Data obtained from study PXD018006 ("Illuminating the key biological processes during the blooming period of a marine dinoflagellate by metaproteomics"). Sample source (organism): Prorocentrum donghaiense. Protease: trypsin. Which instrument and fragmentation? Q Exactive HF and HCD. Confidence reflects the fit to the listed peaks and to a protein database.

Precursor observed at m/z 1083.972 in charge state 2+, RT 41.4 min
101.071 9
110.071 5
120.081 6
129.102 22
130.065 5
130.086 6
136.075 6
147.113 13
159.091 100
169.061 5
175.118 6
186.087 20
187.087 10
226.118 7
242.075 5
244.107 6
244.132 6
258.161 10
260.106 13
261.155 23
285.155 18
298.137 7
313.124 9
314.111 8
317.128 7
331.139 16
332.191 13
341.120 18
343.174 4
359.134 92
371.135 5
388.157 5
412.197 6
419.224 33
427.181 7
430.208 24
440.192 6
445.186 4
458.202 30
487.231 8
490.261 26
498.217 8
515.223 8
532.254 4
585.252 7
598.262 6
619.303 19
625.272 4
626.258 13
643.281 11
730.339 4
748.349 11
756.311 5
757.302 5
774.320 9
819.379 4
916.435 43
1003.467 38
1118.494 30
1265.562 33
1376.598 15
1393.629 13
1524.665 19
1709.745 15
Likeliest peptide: N[Deamidated]GWVGQMQFDSPAEEASANK (prob. 98%)
Mods: deamidation on N1
Calculated monoisotopic mass: 2165.9324 Da
Explained intensity: 89%
Bond coverage: 17 of 19
Protein match: PS II complex 12 kDa extrinsic protein (PCOR1329_LOCUS85511, A0ABN9YKF7)
Measured neutral mass: 2165.929 Da
Fragment matches:
101.071 9 Imm-Q
110.071 5 none
120.081 6 Imm-F
129.102 22 y1-H2O
130.065 5 none
130.086 6 y1-NH3
136.075 6 none
147.113 13 y1
159.091 100 Imm-W
169.061 5 none
175.118 6 none
186.087 20 internal-GQ
187.087 10 none
226.118 7 none
242.075 5 none
244.107 6 internal-GW
244.132 6 y2-NH3
258.161 10 none
260.106 13 internal-QM
261.155 23 y2
285.155 18 internal-VGQ
298.137 7 internal-PAE
313.124 9 none
314.111 8 none
317.128 7 internal-GQM
331.139 16 a3
332.191 13 y3
341.120 18 b3-H2O
343.174 4 internal-GWV
359.134 92 b3
371.135 5 none
388.157 5 none
412.197 6 none
419.224 33 y4
427.181 7 internal-PAEE
430.208 24 a4
440.192 6 b4-H2O
445.186 4 internal-GQMQ
458.202 30 b4
487.231 8 a5
490.261 26 y5
498.217 8 internal-PAEEA
515.223 8 b5
532.254 4 none
585.252 7 internal-PAEEAS
598.262 6 none
619.303 19 y6
625.272 4 b6-H2O
626.258 13 b6-NH3
643.281 11 b6
730.339 4 y7-H2O
748.349 11 y7
756.311 5 b7-H2O
757.302 5 b7-NH3
774.320 9 b7
819.379 4 y8
916.435 43 y9
1003.467 38 y10
1118.494 30 y11
1265.562 33 y12
1376.598 15 y13-NH3
1393.629 13 y13
1524.665 19 y14
1709.745 15 y16